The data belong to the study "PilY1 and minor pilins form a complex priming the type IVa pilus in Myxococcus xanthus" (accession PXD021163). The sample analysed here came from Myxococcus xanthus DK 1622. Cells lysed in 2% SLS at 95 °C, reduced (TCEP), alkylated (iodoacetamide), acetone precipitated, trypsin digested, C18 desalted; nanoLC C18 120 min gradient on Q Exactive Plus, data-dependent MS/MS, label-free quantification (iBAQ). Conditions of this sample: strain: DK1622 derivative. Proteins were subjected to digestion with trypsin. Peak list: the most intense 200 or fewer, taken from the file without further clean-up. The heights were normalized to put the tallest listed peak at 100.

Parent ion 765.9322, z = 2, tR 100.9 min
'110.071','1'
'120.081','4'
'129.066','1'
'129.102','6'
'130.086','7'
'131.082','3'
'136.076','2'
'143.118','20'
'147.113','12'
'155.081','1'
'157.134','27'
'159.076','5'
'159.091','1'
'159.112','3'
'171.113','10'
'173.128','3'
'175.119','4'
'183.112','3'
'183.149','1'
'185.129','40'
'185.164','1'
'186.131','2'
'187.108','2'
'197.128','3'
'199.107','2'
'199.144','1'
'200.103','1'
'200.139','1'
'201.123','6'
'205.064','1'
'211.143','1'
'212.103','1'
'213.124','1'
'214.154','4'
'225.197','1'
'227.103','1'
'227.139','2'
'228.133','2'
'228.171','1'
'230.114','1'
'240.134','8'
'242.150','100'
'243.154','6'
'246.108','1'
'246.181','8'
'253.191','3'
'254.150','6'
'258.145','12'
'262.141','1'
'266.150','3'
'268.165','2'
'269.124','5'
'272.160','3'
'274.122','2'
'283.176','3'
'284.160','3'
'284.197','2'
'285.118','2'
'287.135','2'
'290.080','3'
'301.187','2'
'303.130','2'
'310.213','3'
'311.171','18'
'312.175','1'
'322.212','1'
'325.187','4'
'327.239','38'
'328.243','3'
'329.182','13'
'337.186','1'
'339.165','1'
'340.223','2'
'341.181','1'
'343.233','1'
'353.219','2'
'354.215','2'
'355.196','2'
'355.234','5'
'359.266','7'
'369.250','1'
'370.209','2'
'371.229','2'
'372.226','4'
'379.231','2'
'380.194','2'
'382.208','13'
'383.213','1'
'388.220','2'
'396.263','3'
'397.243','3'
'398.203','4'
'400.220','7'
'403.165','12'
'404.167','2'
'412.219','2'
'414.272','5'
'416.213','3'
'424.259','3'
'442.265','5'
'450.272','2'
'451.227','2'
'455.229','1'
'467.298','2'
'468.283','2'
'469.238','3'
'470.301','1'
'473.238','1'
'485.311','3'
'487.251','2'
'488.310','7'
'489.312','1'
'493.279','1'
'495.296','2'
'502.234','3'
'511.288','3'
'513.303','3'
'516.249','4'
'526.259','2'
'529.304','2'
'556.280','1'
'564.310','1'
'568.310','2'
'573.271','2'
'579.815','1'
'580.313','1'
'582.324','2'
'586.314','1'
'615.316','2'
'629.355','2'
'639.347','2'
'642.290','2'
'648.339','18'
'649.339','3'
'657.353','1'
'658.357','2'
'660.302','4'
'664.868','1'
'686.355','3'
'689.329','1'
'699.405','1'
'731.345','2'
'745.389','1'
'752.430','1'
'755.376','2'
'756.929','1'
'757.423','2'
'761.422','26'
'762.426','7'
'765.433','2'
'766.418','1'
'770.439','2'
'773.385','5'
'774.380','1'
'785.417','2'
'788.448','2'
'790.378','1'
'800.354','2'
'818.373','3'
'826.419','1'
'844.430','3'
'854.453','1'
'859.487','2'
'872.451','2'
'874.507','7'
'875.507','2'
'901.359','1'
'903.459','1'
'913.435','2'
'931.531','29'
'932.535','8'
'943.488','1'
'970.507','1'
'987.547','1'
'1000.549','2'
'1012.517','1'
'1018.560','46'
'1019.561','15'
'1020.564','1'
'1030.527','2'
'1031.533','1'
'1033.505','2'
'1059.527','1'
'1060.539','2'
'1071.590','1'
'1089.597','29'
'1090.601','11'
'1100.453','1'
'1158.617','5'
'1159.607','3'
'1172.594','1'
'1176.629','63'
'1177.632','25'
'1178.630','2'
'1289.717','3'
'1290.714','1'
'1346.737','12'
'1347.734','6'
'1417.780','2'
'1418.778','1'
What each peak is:
m/z 129.066: internal AG
m/z 129.102: y1-H2O
m/z 130.086: y1-NH3
m/z 131.082: internal SA-CO
m/z 143.118: internal GL-CO
m/z 147.113: y1
m/z 157.134: a2
m/z 159.076: internal SA
m/z 171.113: internal GL
m/z 173.128: internal LS-CO
m/z 183.112: internal LS-H2O
m/z 185.129: b2
m/z 186.131: b2 iso1
m/z 201.123: internal LS
m/z 214.154: a3
m/z 228.171: y2-H2O
m/z 240.134: internal GLS-H2O
m/z 242.150: b3
m/z 243.154: b3 iso1
m/z 246.108: internal SAS
m/z 246.181: y2
m/z 254.150: internal LSA-H2O
m/z 258.145: internal GLS
m/z 272.160: internal LSA
m/z 274.122: internal LC[Carbamidomethyl]
m/z 284.197: internal GIL
m/z 290.080: internal C[Carbamidomethyl]E
m/z 303.130: internal SASG
m/z 327.239: a4
m/z 328.243: a4 iso1
m/z 329.182: internal AGLS
m/z 355.234: b4
m/z 359.266: y3
m/z 371.229: internal SGIL
m/z 403.165: internal LC[Carbamidomethyl]E
m/z 404.167: internal LC[Carbamidomethyl]E iso1
m/z 414.272: a5
m/z 424.259: b5-H2O
m/z 442.265: b5
m/z 470.301: y4-H2O
m/z 485.311: a6
m/z 488.310: y4
m/z 489.312: y4 iso1
m/z 495.296: b6-H2O
m/z 502.234: internal C[Carbamidomethyl]ELV
m/z 513.303: b6
m/z 516.249: internal ILC[Carbamidomethyl]E
m/z 579.815: y11-H2O²⁺
m/z 580.313: y11-H2O²⁺ iso1
m/z 582.324: b7-H2O
m/z 639.347: b8-H2O
m/z 648.339: y5
m/z 649.339: y5 iso1
m/z 657.353: b8
m/z 664.868: y13-H2O²⁺
m/z 752.430: b9-H2O
m/z 756.929: precursor-H2O²⁺
m/z 757.423: precursor-NH3²⁺
m/z 761.422: y6
m/z 762.426: y6 iso1
m/z 770.439: b9
m/z 874.507: y7
m/z 875.507: y7 iso1
m/z 931.531: y8
m/z 932.535: y8 iso1
m/z 1000.549: y9-H2O
m/z 1018.560: y9
m/z 1019.561: y9 iso1
m/z 1020.564: y9 iso2
m/z 1071.590: y10-H2O
m/z 1089.597: y10
m/z 1090.601: y10 iso1
m/z 1158.617: y11-H2O
m/z 1172.594: b12
m/z 1176.629: y11
m/z 1177.632: y11 iso1
m/z 1178.630: y11 iso2
m/z 1289.717: y12
m/z 1290.714: y12 iso1
m/z 1346.737: y13
m/z 1347.734: y13 iso1
m/z 1417.780: y14
m/z 1418.778: y14 iso1
Top hit: LAGLSASGILC[Carbamidomethyl]ELVK
Chance of being right: 99%
Not ruled out: -
Mods: carbamidomethylation on C11
Monoisotopic mass: 1529.8487 Da
Precursor mass error: +0.7 ppm
Matched intensity: 75%
Species: Myxococcus xanthus
Measured neutral mass: 1529.850 Da
Residues whose order the peaks leave open: none
Probably co-isolated: SPNIFFEDVM[Oxidation]AQDDDFFDK/3 at m/z 766.00, with y2 262.141, b4 412.219, y4 556.280, y7 901.359, y9 1100.453